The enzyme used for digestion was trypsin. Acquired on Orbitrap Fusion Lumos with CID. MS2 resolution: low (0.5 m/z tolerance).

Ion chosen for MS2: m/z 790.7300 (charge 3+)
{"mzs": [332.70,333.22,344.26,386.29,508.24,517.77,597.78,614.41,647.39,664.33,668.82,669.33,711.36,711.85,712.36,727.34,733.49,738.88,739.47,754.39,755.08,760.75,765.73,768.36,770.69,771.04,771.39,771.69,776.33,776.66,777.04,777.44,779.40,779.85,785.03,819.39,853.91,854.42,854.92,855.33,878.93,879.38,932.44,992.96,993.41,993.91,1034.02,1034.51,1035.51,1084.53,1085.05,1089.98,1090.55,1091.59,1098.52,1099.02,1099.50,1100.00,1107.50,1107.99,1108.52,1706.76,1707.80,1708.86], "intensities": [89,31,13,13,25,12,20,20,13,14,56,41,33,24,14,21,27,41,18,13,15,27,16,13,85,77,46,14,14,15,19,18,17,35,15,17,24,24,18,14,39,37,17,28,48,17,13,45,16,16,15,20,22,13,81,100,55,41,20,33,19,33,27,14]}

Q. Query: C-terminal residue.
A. R, that is, arginine.

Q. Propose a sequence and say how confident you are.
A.
1. [TMT6plex]-RVEFSGEC[Carbamidomethyl]LNLGDRGFER (99%)

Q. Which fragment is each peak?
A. [(332.70, "y5++"), (386.29, "b1"), (508.24, "y4"), (517.77, "b7++"), (597.78, "b8++"), (614.41, "b3"), (647.39, "y5-NH3"), (664.33, "y5"), (668.82, "y11++"), (711.36, "b10++"), (733.49, "y12++"), (768.36, "b11++"), (779.40, "y6"), (785.03, "parent-H2O+++"), (819.39, "y7-NH3"), (853.91, "b13++"), (878.93, "y15++"), (932.44, "y8-NH3 or b14++"), (993.41, "y17++"), (1034.02, "b16++"), (1034.51, "b7"), (1035.51, "b7 isotope"), (1099.02, "b17++"), (1706.76, "b13"), (1707.80, "b13 isotope")]

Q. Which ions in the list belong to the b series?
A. b1, b3, b7, b8, b10, b11, b13, b16 and b17.

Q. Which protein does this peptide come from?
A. Beta-crystallin B1 (CRYBB1, P07318, Bos taurus), residues 74 to 91.